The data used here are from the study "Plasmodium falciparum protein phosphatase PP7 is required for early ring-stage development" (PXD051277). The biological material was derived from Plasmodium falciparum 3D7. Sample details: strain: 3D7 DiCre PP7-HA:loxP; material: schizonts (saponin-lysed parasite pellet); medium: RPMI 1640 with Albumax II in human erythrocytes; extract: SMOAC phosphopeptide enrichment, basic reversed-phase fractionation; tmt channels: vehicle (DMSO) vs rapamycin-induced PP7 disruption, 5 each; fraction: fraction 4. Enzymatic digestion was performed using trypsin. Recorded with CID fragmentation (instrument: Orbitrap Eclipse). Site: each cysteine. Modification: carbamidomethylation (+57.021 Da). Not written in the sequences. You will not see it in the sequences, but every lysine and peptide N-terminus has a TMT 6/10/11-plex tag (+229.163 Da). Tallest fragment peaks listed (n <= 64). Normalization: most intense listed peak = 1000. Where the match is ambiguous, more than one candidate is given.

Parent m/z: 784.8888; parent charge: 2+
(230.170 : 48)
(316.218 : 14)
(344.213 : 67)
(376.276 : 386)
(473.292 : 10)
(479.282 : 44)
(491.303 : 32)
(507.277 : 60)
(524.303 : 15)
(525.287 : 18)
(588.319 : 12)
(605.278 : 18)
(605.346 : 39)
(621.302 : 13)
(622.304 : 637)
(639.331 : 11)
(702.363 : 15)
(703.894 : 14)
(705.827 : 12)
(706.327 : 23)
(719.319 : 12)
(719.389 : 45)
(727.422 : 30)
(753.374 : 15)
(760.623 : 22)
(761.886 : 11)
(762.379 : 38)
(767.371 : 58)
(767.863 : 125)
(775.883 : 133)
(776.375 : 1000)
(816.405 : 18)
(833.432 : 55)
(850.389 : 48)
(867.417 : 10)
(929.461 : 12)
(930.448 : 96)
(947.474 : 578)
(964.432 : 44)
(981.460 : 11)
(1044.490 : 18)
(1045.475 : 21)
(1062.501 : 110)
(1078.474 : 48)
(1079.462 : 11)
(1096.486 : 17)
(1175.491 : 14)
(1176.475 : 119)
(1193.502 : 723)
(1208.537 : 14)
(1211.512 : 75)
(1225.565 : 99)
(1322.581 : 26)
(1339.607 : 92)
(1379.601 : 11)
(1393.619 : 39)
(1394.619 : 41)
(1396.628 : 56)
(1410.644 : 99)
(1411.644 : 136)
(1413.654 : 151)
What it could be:
  NYDNNNNDK (99%)
Modified residues: only the fixed ones
Theoretical neutral mass: 1567.7632 Da
Precursor error: -0.1 ppm
Explained intensity: 80%
Bond coverage: 8 of 8
Protein match: Uncharacterized protein (PF3D7_1104300, Q8IIV9)
Observed mass: 1567.763 Da
Order taken from the database: none
Peak identities:
- 230.170: whole tag
- 316.218: a1
- 344.213: b1
- 376.276: y1
- 473.292: y2-H2O
- 479.282: a2
- 491.303: y2
- 507.277: b2
- 588.319: y3-NH3
- 605.278: b3-NH3
- 605.346: y3
- 622.304: b3
- 702.363: y4-NH3
- 719.319: b4-NH3
- 719.389: y4
- 775.883: precursor-H2O 2+
- 776.375: precursor-NH3 2+
- 816.405: y5-NH3
- 833.432: y5
- 850.389: b5
- 929.461: y6-H2O
- 930.448: y6-NH3
- 947.474: y6
- 964.432: b6
- 1044.490: y7-H2O
- 1045.475: y7-NH3
- 1062.501: y7
- 1078.474: b7
- 1175.491: b8-H2O
- 1176.475: b8-NH3
- 1193.502: b8
- 1208.537: y8-NH3
- 1225.565: y8